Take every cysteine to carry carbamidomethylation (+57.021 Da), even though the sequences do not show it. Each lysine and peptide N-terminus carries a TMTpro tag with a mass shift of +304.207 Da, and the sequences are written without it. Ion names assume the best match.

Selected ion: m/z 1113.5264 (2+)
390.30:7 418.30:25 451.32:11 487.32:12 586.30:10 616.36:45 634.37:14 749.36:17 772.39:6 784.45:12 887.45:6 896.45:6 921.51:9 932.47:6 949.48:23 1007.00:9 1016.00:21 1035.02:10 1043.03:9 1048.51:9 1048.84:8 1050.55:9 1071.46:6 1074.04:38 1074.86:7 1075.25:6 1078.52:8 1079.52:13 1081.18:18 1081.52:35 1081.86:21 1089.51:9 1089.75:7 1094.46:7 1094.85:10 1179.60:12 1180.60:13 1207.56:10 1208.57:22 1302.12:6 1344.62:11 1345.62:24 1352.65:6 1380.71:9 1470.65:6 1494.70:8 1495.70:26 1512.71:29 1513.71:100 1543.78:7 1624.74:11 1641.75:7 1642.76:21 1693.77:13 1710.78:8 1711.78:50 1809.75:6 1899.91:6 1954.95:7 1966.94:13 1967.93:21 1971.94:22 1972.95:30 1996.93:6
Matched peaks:
586.30,y4
749.36,y5 +Y
949.48,y7 +SI
1078.52,y8 +E
1207.56,y9 +E
1344.62,y10 +H
1512.71,y12 +PA
1641.75,y13 +E
418.30,b1 +L
1494.70,y12-H2O
1710.78,y14-H3PO4
487.32,b2-H3PO4
616.36,b3-H3PO4
784.45,b5-H3PO4
921.51,b6-H3PO4
1050.55,b7-H3PO4
1179.60,b8-H3PO4
390.30,a1
1180.60,b8-H3PO4 iso1
Best match: LS(ph)EPAHEESIYFTYR
Estimated confidence: 0.99
Error: +0.7 ppm
Explained intensity: 28%
Neutral mass: 2225.038 Da

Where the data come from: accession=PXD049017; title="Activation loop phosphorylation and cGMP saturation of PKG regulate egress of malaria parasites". The sample was taken from Plasmodium falciparum 3D7. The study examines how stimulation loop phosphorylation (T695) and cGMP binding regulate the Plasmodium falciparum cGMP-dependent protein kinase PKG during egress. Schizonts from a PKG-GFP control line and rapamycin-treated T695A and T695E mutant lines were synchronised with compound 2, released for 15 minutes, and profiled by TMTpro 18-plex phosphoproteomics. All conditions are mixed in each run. Experimental condition: strain: 3D7; material: schizonts; treatment: compound 2 for 2 h then washout for 15 min; extract: phosphopeptides (SMOAC TiO2 and Fe-NTA), high pH reversed-phase fraction; tmt mix: PKG-GFP control, pkg T695A and pkg T695E lines (rapamycin treated), 3 biological x 2 technical replicates; fraction: 4. enzyme=trypsin. Peptides were fragmented with CID and the spectra were recorded on Orbitrap Eclipse.